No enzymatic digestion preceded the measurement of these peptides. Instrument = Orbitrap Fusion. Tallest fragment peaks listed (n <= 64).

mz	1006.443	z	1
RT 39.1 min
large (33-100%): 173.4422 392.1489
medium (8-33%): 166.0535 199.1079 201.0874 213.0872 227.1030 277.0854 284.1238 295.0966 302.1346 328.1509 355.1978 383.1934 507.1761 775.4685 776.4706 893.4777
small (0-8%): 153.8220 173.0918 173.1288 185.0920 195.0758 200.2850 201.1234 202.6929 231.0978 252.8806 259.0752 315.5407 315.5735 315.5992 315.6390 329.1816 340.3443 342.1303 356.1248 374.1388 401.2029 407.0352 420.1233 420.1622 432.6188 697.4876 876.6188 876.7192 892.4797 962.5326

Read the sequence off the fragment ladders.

Precursor neutral mass is 1005.436 Da (m/z 1006.443, charge state 1+).

In the y series, reading runs from the C-terminus and begins at water plus a proton (19.018):
y1 166.0535: +147.0357 = M(+15.99)
y2 295.0966: +129.0431 = E
y3 392.1489: +97.0523 = P
y4 507.1761: +115.0272 = D
Step from the final y ion to the whole peptide (MH+): 499.27 = an unresolved gap

Reading from the N-terminal end, the b series starts at a proton (1.007):
b2 201.0874: +200.0801 = maybe A + E, or C + P; order not shown
b3 302.1346: +101.0472 = T
b4 401.2029: +99.0683 = V

From b 401.2029, y 507.1761 and the neutral mass: 99.07 = V

From these steps alone: <gap 200.0801>TVVDPEM(ox).

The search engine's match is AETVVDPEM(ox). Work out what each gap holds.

AE accounts for the 200.0801 gap (calc. 200.080).
Total: 1005.432 Da calculated, 1005.436 Da from the precursor.

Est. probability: 0.99
What each peak is: y3 392.15; internal PE 227.10; y2-H2O 277.09; b4-H2O 383.19; y4 507.18; b3 302.13; internal DP 213.09; y1 166.05; b2 201.09; internal PE-CO 199.11; y2 295.10; y3-CH4SO 328.15; internal DPE 342.13; b4 401.20; internal TV 201.12; internal TV-CO 173.13; internal DP-CO 185.09; y2-CH4SO 231.10; y3-H2O 374.14; a2 173.09